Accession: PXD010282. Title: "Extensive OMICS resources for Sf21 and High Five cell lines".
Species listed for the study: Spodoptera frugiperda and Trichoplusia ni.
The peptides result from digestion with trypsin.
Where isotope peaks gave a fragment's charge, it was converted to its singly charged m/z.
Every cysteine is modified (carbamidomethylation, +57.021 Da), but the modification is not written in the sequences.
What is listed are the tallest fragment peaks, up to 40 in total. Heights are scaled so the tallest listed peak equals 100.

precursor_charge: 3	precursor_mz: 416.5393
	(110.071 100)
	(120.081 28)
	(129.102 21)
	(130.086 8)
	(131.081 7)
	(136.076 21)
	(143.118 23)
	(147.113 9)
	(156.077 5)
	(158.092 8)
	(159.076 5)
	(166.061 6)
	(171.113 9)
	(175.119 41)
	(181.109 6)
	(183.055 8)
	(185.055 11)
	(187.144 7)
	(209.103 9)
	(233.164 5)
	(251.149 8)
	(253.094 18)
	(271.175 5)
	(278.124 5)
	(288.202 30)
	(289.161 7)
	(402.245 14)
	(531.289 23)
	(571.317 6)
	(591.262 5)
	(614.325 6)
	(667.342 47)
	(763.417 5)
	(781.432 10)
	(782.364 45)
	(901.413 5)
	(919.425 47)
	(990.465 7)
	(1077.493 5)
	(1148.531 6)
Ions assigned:
mz,ion
175.119,y1
288.202,y2
667.342,y5
782.364,y6
919.425,y7
990.465,y8
1077.493,y9
1148.531,y10
171.113,b2
158.092,y1-17
271.175,y2-17
901.413,y7-18
143.118,a2
131.081,internal AS-28
159.076,internal AS
181.109,internal AH-28
209.103,internal AH
253.094,internal HD
110.071,imm. H
136.076,imm. Y
Top candidate: VASAHDSYELR
Match probability: 0.99
Close rivals: none found
Mods: none
Monoisotopic mass: 1246.5942 Da
Explained intensity: 69%
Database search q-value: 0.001
Neutral mass: 1246.596 Da
Residues the ladder does not order: S7-E9